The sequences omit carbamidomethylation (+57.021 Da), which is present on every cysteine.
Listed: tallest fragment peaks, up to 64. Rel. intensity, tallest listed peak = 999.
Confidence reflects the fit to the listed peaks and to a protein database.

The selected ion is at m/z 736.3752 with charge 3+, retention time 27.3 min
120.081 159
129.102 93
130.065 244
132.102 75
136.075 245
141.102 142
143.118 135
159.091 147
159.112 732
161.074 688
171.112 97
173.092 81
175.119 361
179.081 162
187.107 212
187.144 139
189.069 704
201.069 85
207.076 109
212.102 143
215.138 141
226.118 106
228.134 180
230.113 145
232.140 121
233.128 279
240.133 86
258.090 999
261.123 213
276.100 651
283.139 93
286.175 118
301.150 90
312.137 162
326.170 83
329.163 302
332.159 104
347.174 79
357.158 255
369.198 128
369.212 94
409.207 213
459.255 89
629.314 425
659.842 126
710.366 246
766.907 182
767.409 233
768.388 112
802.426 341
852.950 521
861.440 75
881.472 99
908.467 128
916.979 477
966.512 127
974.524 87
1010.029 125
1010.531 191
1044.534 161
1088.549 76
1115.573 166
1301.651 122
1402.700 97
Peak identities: 258.090 b(3)-18, 159.112 internal-SV-28, 189.069 b(2), 161.074 a(2), 276.100 b(3), 852.950 y(14)(2+), 916.979 y(15)(2+), 629.314 y(5), 175.119 y(1), 802.426 y(13)(2+), 233.128 internal-PY-28, 357.158 b(4)-18, 710.366 y(11)(2+), 136.075 Imm-Y, 767.409 y(12)(2+) iso1, 261.123 internal-PY, 187.107 internal-SV, 1010.531 y(17)(2+) iso1, 766.907 y(12)(2+), 228.134 internal-VQ, 1115.573 y(9)-17, 1044.534 y(8)-17, 159.091 Imm-W, 230.113 internal-QT, 212.102 internal-QT-18, 215.138 internal-LT, 187.144 internal-LT-28, 369.198 y(3), 908.467 y(15)-17(2+), 966.512 y(16)(2+), 659.842 y(10)(2+), 1010.029 y(17)(2+), 1301.651 y(10)-17, 232.140 y(2), 286.175 internal-TAL, 768.388 y(6)-17, 881.472 y(7)-17, 1402.700 y(11)-17, 283.139 internal-QTA-18, 301.150 internal-QTA, 173.092 internal-TA
Peptide candidates:
- GMSVQTALTWAYLRPYHGR: 99%
Modifications: none; Monoisotopic mass: 2206.1106 Da; Precursor error: -3.1 ppm; Backbone bonds with an ion: 12 of 18; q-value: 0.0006; Measured neutral mass: 2206.104 Da

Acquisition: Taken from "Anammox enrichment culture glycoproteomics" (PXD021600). The study's record names Candidatus Kuenenia stuttgartensis and Candidatus Brocadia sapporoensis. Conditions of this sample: material: enrichment culture biomass. The proteins were cleaved with trypsin. Mass spectrometer Q Exactive, fragmentation HCD.